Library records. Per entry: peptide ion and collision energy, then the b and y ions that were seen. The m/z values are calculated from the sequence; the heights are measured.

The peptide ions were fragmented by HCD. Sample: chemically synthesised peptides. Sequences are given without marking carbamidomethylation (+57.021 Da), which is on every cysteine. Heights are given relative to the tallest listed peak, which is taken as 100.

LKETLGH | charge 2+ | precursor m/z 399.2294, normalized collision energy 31
156.077[96] "y1";
213.098[100] "y2";
242.186[56] "b2";
326.182[35] "y3";
342.687[50] "y6 2+";
371.229[25] "b3";
427.230[14] "y4";
556.273[75] "y5";
684.367[28] "y6"

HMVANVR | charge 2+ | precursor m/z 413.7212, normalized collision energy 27
175.119[11] "y1";
269.107[45] "b2";
274.187[1] "y2";
368.175[6] "b3";
388.230[2] "y3";
439.212[2] "b4";
459.267[24] "y4";
553.255[4] "b5";
558.336[100] "y5";
652.324[3] "b6";
689.376[88] "y6"

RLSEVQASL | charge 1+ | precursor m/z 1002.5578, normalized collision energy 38
270.192[29] "b2";
357.224[34] "b3";
486.267[100] "b4";
585.336[68] "b5";
713.394[41] "b6";
871.463[38] "b8"

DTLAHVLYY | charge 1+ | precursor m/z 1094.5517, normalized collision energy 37
182.081[1] "y1";
217.082[12] "b2";
330.166[31] "b3";
345.145[3] "y2";
401.203[24] "b4";
538.262[100] "b5";
637.330[34] "b6";
694.356[1] "y5";
750.414[5] "b7"

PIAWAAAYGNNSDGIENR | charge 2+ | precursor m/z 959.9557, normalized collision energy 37
175.119[32] "y1";
211.144[57] "b2";
282.181[69] "b3";
289.162[30] "y2";
468.261[13] "b4";
588.310[100] "y5";
904.412[11] "y8";
1075.476[26] "y10";
1238.540[23] "y11";
1309.577[16] "y12";
1380.614[22] "y13";
1451.651[21] "y14";
1708.767[13] "y16"

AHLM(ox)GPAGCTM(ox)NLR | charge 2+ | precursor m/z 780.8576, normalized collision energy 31
175.119[13] "y1";
209.103[100] "b2";
322.187[66] "b3";
469.223[20] "b4";
518.239[4] "y9 2+";
526.244[12] "b5";
676.810[12] "y12 2+";
745.339[20] "y13 2+";
867.381[14] "y7";
1035.471[23] "y9";
1092.492[44] "y10";
1239.528[26] "y11";
1352.612[17] "y12"

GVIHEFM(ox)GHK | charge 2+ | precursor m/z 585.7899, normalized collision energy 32
147.113[21] "y1";
157.097[18] "b2";
270.181[4] "b3";
284.172[6] "y2";
341.193[11] "y3";
407.240[22] "b4";
451.203[100] "y7 2+";
488.229[4] "y4";
507.745[53] "y8 2+";
512.737[5] "b9 2+";
536.283[23] "b5";
635.297[28] "y5";
683.351[12] "b6";
764.340[56] "y6";
830.387[5] "b7";
887.408[6] "b8";
901.398[54] "y7";
1014.483[18] "y8"

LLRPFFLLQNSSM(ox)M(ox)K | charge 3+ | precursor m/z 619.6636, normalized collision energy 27
147.113[2] "y1";
227.175[4] "b2";
294.148[4] "y2";
308.127[2] "y5 2+";
365.149[3] "y6 2+";
383.277[5] "b3";
387.737[11] "b6 2+";
429.178[8] "y7 2+";
441.184[4] "y3";
444.279[34] "b7 2+";
485.720[6] "y8 2+";
500.821[27] "b8 2+";
528.216[12] "y4";
564.850[10] "b9 2+";
615.248[23] "y5";
621.872[3] "b10 2+";
627.398[7] "b5";
665.388[3] "b11 2+";
729.291[48] "y6";
774.466[50] "b6";
815.908[2] "y13 2+";
857.349[36] "y7";
887.550[100] "b7";
970.433[12] "y8";
1000.634[35] "b8";
1128.693[7] "b9"

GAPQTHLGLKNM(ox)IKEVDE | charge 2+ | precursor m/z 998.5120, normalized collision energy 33
129.066[7] "b2";
148.060[5] "y1";
226.119[100] "b3";
263.087[20] "y2";
354.177[8] "b4";
362.156[6] "y3";
455.225[15] "b5";
559.309[9] "b11 2+";
592.284[42] "b6";
619.293[71] "y5";
632.827[13] "b12 2+";
705.368[71] "b7";
732.377[10] "y6";
753.417[14] "b14 2+";
762.389[24] "b8";
817.938[17] "b15 2+";
867.472[23] "b16 2+";
875.473[43] "b9";
924.985[14] "b17 2+";
934.483[28] "y16 2+";
993.456[9] "y8";
1003.568[11] "b10";
1117.611[9] "b11";
1121.551[6] "y9";
1264.647[7] "b12";
1291.656[20] "y11";
1377.731[10] "b13";
1404.740[10] "y12";
1541.799[8] "y13"

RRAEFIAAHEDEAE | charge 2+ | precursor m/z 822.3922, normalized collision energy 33
148.060[4] "y1";
513.289[9] "b4";
526.791[13] "b9 2+";
591.312[19] "b10 2+";
648.826[100] "b11 2+";
713.347[24] "b12 2+";
729.269[9] "y6";
748.866[12] "b13 2+";
915.516[5] "b8"

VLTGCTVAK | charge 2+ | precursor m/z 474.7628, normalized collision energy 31
147.113[7] "y1";
213.160[28] "b2";
218.150[5] "y2";
314.207[2] "b3";
317.218[4] "y3";
368.687[3] "y7 2+";
418.266[4] "y4";
425.229[2] "y8 2+";
578.297[4] "y5";
632.307[1] "b6";
635.318[20] "y6";
736.366[100] "y7";
849.450[15] "y8"

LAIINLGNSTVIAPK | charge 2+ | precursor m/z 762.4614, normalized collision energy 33
147.113[32] "y1";
185.128[88] "b2";
244.166[68] "y2";
298.213[100] "b3";
315.203[52] "y3";
358.221[3] "y7 2+";
411.297[8] "b4";
428.287[26] "y4";
525.340[21] "b5";
527.355[5] "y5";
638.424[9] "b6";
715.435[10] "y7";
829.478[15] "y8";
886.499[92] "y9";
999.583[28] "y10";
1113.626[63] "y11";
1226.710[24] "y12"

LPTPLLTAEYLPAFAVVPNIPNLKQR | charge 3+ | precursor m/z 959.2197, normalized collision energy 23
312.192[11] "b3";
540.320[40] "y9 2+";
589.854[14] "y10 2+";
755.452[9] "y6";
832.486[15] "y15 2+";
1035.081[10] "y18 2+";
1079.632[100] "y9";
1099.603[10] "b10";
1121.123[24] "y20 2+";
1178.700[20] "y10";
1212.688[31] "b11";
1282.734[17] "y23 2+"